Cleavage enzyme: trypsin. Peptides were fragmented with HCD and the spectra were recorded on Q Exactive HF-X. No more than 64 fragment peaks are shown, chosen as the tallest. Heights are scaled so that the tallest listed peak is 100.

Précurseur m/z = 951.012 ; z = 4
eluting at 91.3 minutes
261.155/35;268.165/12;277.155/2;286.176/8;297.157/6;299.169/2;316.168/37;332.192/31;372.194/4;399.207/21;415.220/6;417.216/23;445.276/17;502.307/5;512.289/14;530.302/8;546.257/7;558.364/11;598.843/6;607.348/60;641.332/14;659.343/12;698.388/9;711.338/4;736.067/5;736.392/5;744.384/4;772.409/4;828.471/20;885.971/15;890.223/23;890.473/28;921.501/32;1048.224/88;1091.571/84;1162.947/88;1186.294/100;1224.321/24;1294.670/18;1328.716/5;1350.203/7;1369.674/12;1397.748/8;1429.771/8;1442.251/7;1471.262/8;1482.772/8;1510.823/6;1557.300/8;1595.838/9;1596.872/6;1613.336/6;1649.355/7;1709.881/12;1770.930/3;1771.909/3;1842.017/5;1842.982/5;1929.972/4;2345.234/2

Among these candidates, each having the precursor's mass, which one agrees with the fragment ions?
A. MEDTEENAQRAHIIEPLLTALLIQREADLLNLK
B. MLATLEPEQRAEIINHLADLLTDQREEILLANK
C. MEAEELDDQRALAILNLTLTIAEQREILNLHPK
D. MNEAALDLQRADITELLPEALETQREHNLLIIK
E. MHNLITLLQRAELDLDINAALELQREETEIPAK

Option B: MLATLEPEQRAEIINHLADLLTDQREEILLANK.

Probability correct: 0.99
Interpreted peaks: 261.155 = y2, 268.165 = int. LAT-H2O, 286.176 = int. LAT, 299.169 = int. LAN, 316.168 = b3, 332.192 = y3, 399.207 = b4-H2O, 415.220 = int. ATLE, 417.216 = b4, 445.276 = y4, 502.307 = a5, 512.289 = b5-H2O, 530.302 = b5, 558.364 = y5, 598.843 = y10-NH3++, 607.348 = y10++, 641.332 = b6-H2O, 659.343 = b6, 711.338 = int. PEQRAE, 736.067 = y19+++, 828.471 = y14++, 885.971 = y15++, 921.501 = y16++, 1048.224 = y27+++, 1186.294 = y31+++, 1294.670 = b23++, 1328.716 = y11, 1350.203 = b24-NH3++, 1369.674 = b12, 1429.771 = y12, 1482.772 = b13, 1557.300 = b27-NH3++, 1595.838 = b14, 1613.336 = b28-H2O++, 1709.881 = b15, 1770.930 = y15, 1842.017 = y16